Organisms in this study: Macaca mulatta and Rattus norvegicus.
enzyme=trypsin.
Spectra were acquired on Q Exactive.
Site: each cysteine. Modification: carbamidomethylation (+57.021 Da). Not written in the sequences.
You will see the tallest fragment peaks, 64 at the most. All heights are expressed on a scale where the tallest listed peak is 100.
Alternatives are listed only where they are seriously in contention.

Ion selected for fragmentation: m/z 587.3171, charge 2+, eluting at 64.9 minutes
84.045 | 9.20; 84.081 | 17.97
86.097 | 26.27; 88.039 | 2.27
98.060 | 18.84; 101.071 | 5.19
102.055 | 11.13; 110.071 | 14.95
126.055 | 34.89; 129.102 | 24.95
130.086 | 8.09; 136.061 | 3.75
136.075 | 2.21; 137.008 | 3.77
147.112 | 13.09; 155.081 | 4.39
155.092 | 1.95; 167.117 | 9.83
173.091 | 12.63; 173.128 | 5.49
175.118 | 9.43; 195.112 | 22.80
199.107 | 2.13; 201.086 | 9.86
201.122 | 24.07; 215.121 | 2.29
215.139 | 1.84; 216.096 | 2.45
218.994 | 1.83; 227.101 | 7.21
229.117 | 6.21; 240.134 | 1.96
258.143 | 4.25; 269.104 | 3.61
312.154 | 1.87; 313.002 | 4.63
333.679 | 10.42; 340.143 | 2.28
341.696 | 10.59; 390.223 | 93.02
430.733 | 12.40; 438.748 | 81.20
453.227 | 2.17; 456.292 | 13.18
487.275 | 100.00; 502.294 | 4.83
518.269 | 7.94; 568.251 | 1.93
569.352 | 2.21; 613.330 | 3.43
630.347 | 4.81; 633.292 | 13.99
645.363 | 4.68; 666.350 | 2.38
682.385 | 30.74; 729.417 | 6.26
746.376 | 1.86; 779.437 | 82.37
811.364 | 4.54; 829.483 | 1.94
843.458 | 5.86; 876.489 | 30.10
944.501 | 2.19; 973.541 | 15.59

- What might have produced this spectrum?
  {"AEPPPPEPARI": "firm, 99%"}

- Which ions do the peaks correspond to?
  456.292  y4
682.385  y6
341.696  y6²⁺
779.437  y7
390.223  y7²⁺
876.489  y8
438.748  y8²⁺
973.541  y9
487.275  y9²⁺
201.086  b2
173.091  a2
167.117  int PP-CO
195.112  int PP
199.107  int EP-CO
227.101  int EP
84.045  imm E-H2O
86.097  imm L/I
102.055  imm E

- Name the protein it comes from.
  CD99 antigen-like protein 2 (CD99L2, F6TXJ6, Macaca mulatta), residues 257 to 267 (other genes whose proteins hold it: 1).